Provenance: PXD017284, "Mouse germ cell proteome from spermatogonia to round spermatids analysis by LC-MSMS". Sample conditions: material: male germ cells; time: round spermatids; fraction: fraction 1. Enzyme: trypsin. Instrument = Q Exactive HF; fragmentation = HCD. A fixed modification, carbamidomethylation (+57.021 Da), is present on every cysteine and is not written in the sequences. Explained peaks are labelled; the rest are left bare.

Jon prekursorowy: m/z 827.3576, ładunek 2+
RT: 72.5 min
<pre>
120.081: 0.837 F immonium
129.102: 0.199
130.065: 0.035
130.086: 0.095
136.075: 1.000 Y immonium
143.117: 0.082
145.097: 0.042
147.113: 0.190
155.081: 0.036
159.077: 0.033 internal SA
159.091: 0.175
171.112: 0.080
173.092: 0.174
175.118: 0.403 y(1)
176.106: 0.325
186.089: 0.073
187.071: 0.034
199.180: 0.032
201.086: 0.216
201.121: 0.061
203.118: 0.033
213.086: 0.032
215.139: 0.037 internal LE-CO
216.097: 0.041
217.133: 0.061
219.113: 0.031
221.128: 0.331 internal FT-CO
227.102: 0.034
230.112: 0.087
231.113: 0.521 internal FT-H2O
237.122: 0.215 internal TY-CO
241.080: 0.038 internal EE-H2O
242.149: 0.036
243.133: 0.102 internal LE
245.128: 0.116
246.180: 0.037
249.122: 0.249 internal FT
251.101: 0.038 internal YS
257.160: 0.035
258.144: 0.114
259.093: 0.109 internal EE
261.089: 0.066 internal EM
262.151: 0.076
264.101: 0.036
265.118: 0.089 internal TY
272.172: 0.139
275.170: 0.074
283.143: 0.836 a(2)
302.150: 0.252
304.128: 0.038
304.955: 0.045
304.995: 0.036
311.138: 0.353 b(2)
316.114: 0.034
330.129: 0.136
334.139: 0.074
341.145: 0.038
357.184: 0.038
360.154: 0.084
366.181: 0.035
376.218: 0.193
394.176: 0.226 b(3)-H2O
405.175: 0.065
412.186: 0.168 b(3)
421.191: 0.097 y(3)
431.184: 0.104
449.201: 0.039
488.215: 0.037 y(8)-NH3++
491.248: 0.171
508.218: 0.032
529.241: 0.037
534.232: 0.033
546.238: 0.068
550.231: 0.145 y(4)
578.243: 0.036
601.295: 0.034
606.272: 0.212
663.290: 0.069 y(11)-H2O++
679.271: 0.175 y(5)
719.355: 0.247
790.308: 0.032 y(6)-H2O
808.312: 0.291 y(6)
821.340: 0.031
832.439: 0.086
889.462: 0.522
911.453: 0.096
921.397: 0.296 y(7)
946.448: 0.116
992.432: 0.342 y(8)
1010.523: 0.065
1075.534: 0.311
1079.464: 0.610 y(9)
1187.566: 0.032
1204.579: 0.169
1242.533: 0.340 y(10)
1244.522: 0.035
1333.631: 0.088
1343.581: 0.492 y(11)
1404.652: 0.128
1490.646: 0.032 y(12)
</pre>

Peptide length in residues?
13 residues in total.

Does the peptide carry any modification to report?
No, none to report.

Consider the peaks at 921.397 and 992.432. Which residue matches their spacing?
Subtraction gives 71.035, which matches the residue mass of alanine (A) (71.037).

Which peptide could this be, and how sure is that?
YFTYSALEEEMDR
Chance of being right: 0.99

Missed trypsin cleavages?
Count: 0.

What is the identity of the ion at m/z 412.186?
The peak at m/z 412.186 is assigned to b(3), which represents the first 3 residues (YFT), charge 1+.